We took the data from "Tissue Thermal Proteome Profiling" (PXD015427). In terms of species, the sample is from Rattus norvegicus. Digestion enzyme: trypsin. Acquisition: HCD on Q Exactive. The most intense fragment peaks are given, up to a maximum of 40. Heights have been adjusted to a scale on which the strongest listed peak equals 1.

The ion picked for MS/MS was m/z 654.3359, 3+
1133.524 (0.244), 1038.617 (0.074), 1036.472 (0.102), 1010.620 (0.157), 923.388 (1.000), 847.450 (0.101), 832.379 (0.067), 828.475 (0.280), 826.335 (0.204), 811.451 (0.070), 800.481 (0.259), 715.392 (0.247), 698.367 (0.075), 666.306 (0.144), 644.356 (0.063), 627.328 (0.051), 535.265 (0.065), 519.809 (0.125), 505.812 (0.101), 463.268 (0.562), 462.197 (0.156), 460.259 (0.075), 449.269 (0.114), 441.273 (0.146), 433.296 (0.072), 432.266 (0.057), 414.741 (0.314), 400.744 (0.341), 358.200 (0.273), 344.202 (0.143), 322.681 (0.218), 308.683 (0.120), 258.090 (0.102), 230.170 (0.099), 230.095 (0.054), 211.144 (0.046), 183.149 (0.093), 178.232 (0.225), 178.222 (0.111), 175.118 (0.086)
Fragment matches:
y1 175.12
int IP-CO 183.15
int IP 211.14
int PC[Carbamidomethyl]-CO 230.10
cleaved tag 230.17
int PC[Carbamidomethyl] 258.09
b3^2+ 322.68
b4^2+ 358.20
b5^2+ 414.74
y7^2+ 462.20
b6^2+ 463.27
b7^2+ 519.81
y4 535.27
b3-NH3 627.33
b3 644.36
y5 666.31
b4-NH3 698.37
b4 715.39
a5 800.48
b5-NH3 811.45
y6 826.34
b5 828.48
y7 923.39
a7 1010.62
y8 1036.47
b7 1038.62
y9 1133.52
ID: [TMT6plex]-REEAIPLPC[Carbamidomethyl]MC[Carbamidomethyl]VTR
Probability correct: 99%
Alternative assignments: -
Elemental formula: C79[13C]4H142N23[15N]O24S3 | Calculated mass: 1959.9895 Da | Precursor error: -1.9 ppm | Explained intensity: 76% | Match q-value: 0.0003 | Protein match: F-box only protein 30 (Fbxo30, Q5XI67) | Precursor neutral mass: 1959.986 Da